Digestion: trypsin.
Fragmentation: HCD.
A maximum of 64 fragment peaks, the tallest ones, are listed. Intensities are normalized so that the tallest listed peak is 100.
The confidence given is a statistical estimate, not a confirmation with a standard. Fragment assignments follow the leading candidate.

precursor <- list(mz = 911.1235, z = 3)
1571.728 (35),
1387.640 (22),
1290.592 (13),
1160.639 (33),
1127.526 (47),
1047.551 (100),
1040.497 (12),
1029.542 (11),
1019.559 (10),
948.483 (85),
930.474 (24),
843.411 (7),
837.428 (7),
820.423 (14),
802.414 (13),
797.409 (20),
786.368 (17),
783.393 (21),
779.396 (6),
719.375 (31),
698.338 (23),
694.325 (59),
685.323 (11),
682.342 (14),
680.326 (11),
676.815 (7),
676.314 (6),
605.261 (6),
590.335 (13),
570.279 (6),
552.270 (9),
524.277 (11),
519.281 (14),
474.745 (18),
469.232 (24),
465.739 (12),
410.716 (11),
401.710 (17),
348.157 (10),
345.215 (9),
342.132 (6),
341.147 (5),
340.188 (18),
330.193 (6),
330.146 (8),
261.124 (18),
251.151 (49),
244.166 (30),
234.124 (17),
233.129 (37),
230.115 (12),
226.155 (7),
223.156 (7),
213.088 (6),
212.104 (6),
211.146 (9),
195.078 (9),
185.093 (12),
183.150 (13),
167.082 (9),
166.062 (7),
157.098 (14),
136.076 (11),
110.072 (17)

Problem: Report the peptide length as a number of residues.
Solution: It has 24 residues.

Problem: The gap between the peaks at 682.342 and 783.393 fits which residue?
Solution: The match is threonine (T): gap 101.051, residue mass 101.048.

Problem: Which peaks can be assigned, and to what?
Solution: 244.166 = y2, 345.215 = y3, 519.281 = y5, 682.342 = y6, 783.393 = y7, 1040.497 = y9, 1127.526 = y10, 1290.592 = y11, 1387.640 = y12, 694.325 = y12²⁺, 1571.728 = y14, 786.368 = y14²⁺, 251.151 = b2, 590.335 = b5, 719.375 = b6, 820.423 = b7, 410.716 = b7²⁺, 948.483 = b8, 474.745 = b8²⁺, 1047.551 = b9, 524.277 = b9²⁺, 1160.639 = b10, 226.155 = y2-H2O, 685.323 = y12-H2O²⁺, 330.193 = b3-H2O, 802.414 = b7-H2O, 401.710 = b7-H2O²⁺, 930.474 = b8-H2O, 465.739 = b8-H2O²⁺, 1029.542 = b9-H2O, 837.428 = b15-H2O²⁺, 223.156 = a2, 1019.559 = a9, 157.098 = int PS-CO, 167.082 = int PS-H2O, 183.150 = int PI-CO, 185.093 = int PS, 211.146 = int PI, 212.104 = int TQ-H2O, 230.115 = int TQ, 233.129 = int PY-CO, 261.124 = int PY, 330.146 = int SPY-H2O, 340.188 = int PIE, 348.157 = int SPY, 469.232 = int PIEE, 570.279 = int PIEET, 605.261 = int PYSQE, 698.338 = int PIEETQ, 110.072 = Imm-H, 136.076 = Imm-Y

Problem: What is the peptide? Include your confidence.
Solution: LHPIEETQVIPSPYSQETYSSTPK
Confidence in the match: secure

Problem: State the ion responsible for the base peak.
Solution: The m/z 1047.551 peak is b9, meaning the first 9 residues (LHPIEETQV), charge 1+.

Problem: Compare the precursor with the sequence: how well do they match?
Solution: The m/z should be 911.1202 in theory, so the error is +3.6 ppm.